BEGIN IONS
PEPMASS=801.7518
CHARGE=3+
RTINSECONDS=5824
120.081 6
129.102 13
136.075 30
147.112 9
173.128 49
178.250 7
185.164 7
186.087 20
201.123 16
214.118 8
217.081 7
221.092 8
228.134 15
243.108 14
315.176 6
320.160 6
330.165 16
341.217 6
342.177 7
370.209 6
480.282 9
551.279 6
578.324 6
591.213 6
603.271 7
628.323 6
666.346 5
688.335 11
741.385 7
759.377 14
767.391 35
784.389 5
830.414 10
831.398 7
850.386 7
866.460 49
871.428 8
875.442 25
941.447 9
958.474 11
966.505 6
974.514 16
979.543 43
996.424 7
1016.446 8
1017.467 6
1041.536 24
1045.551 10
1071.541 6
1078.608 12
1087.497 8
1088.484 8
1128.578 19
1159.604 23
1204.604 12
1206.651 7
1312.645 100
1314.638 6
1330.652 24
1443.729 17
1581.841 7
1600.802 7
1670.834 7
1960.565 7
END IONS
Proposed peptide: TVYGVNVAGVLW[+15.9949]GIQAAHEQFK (75%)
Neutral mass: 2402.234 Da
Assignments: Imm-F at 120.081, y1-H2O at 129.102, Imm-Y at 136.075, y1 at 147.112, a2 at 173.128, b2 at 201.123, internal VAG at 228.134, internal VYG at 320.160, internal AGVL at 341.217, internal NVAG at 342.177, internal GVNV at 370.209, y4 at 551.279, y5 at 688.335, y6 at 759.377, y7 at 830.414, y8-NH3 at 941.447, y8 at 958.474, y9 at 1071.541, y10 at 1128.578, y11-H2O at 1312.645, y11 at 1330.652, y12 at 1443.729, y14-H2O at 1581.841, y15 at 1670.834

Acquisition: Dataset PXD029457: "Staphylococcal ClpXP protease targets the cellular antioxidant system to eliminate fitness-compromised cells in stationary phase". Source species: Staphylococcus aureus. Proteins were proteolysed with trypsin. Recorded on Orbitrap Fusion Lumos.